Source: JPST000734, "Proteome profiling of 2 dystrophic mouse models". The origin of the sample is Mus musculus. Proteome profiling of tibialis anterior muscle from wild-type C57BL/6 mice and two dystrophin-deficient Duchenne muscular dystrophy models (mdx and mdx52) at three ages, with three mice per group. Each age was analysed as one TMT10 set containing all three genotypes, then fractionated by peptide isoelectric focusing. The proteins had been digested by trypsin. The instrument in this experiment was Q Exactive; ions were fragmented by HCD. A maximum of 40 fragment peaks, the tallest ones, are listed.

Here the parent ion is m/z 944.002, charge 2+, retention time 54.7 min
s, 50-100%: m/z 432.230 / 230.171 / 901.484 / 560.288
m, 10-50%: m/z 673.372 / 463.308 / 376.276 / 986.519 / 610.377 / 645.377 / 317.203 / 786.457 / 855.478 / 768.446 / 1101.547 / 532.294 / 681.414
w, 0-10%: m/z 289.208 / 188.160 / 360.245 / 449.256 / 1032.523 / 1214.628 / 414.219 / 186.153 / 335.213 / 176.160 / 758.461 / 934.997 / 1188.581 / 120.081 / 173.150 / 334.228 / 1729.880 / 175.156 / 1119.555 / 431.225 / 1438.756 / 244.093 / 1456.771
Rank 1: (tmt)-SDQLLDMSSAFSK(tmt) - 0.99
Modifications: a TMT 6/10/11-plex tag on the N-terminus and a TMT 6/10/11-plex tag on K13; Bonds covered: 12 of 12; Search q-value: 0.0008; Residues whose order the peaks leave open: none
Labelled peaks: {"432.230": "b_2", "230.171": "tag ion", "901.484": "b_6", "560.288": "b_3", "673.372": "b_4", "463.308": "y_2", "376.276": "y_1", "986.519": "y_7", "610.377": "y_3", "645.377": "a_4", "317.203": "b_1", "786.457": "b_5", "855.478": "y_6", "768.446": "y_5", "1101.547": "y_8", "532.294": "a_3", "681.414": "y_4", "289.208": "a_1", "1032.523": "b_7", "1214.628": "y_9", "414.219": "b_2-H2O", "758.461": "a_5", "934.997": "precursor-H2O++", "1188.581": "b_9-H2O", "120.081": "imm F", "1119.555": "b_8", "1438.756": "y_11-NH3", "244.093": "DQ internal"}